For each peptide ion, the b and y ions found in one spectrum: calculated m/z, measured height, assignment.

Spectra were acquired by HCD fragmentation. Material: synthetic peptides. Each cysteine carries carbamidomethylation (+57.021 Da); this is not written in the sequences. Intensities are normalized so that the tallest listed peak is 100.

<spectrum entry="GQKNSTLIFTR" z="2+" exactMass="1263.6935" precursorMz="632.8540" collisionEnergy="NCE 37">
<mz>175.119 186.087 276.167 314.182 365.198 423.235 428.225 515.257 536.319 540.314 545.798 604.343 649.403 729.389 750.451 837.483 951.526 1079.621 1090.589</mz>
<int>21 20 9 2 1 26 6 2 20 10 1 1 21 1 29 67 100 31 4</int>
<annotation>"y1" "b2" "y2" "b3" "b7(2+)" "y3" "b4" "b5" "y4" "y9(2+)" "b10(2+)" "y10(2+)" "y5" "b7" "y6" "y7" "y8" "y9" "b10"</annotation>
</spectrum>

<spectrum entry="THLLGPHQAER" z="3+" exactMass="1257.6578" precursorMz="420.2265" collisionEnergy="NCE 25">
<mz>175.119 239.114 304.162 310.182 320.662 352.198 369.188 375.199 378.711 397.699 442.741 454.241 465.282 478.259 503.257 510.783 522.303 542.780 579.312 619.356 640.316 737.369 794.390 907.474</mz>
<int>7 50 1 3 6 17 14 10 7 41 5 47 1 1 29 100 9 1 5 3 8 3 11 3</int>
<annotation>"y1" "b2" "y2" "b6(2+)" "y5(2+)" "b3" "y6(2+)" "y3" "b7(2+)" "y7(2+)" "b8(2+)" "y8(2+)" "b4" "b9(2+)" "y4" "y9(2+)" "b5" "b10(2+)" "y10(2+)" "b6" "y5" "y6" "y7" "y8"</annotation>
</spectrum>

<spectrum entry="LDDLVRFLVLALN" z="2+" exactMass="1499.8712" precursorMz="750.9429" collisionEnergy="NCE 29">
<mz>133.061 229.118 246.145 486.779 536.313 579.374 592.856 628.374 712.399 972.551 1071.620 1184.704 1255.741</mz>
<int>13 33 18 17 32 7 11 7 10 36 100 35 80</int>
<annotation>"y1" "b2" "y2" "b8(2+)" "b9(2+)" "y10(2+)" "b10(2+)" "b11(2+)" "b6" "b8" "b9" "b10" "b11"</annotation>
</spectrum>

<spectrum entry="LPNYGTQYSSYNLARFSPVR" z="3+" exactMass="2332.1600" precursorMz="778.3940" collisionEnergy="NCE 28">
<mz>175.119 211.144 325.187 488.250 545.272 611.838 646.320 655.354 698.870 774.378 780.402 844.431 894.955 923.466 1004.997 1062.019 1110.545</mz>
<int>9 12 10 9 2 2 1 4 19 2 31 26 25 100 54 70 11</int>
<annotation>"y1" "b2" "b3" "b4" "b5" "y10(2+)" "b6" "y11(2+)" "y12(2+)" "b7" "y13(2+)" "y14(2+)" "y15(2+)" "y16(2+)" "y17(2+)" "y18(2+)" "y19(2+)"</annotation>
</spectrum>